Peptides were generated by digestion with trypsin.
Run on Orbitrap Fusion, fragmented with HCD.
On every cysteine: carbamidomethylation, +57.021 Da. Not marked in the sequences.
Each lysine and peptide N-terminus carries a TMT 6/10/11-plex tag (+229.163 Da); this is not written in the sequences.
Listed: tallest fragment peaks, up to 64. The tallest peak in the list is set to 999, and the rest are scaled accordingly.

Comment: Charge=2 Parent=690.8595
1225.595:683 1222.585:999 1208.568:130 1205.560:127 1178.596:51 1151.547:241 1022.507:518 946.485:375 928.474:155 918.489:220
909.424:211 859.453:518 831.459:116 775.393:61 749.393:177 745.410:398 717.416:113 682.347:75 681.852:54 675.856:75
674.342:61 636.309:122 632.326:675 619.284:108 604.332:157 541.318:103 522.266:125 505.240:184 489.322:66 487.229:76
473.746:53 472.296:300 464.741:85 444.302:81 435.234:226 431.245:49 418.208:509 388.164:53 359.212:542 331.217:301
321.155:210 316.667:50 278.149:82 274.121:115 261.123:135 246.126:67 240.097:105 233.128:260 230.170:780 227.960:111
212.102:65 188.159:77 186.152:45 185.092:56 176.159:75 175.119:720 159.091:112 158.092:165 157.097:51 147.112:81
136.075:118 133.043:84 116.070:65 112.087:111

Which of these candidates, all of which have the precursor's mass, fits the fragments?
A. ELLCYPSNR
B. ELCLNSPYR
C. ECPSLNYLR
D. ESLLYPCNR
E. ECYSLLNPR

The answer is B, ELCLNSPYR. Series b and y, matched ions: 7 for A, 13 for B, 3 for C, 3 for D and 3 for E.

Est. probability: 0.99
Peak assignments:
y1	175.12
y3	435.23
y4	522.27
y5	636.31
y6	749.39
y7	909.42
y8	1022.51
b1	359.21
b2	472.30
b3	632.33
b4	745.41
b5	859.45
b6	946.49
y1-NH3	158.09
y2-NH3	321.16
y3-NH3	418.21
y4-NH3	505.24
y5-NH3	619.28
b6-H2O	928.47
a1	331.22
a2	444.30
a3	604.33
a4	717.42
a5	831.46
a6	918.49
precursor-H2O++	681.85
precursor-NH3++	682.35
SP-CO internal	157.10
SP internal	185.09
PY-CO internal	233.13
LC-CO internal	246.13
PY internal	261.12
LC internal	274.12
CLN internal	388.16
Imm-R-NH3	112.09
Imm-C(cam)	133.04
Imm-Y	136.08
tag ion	230.17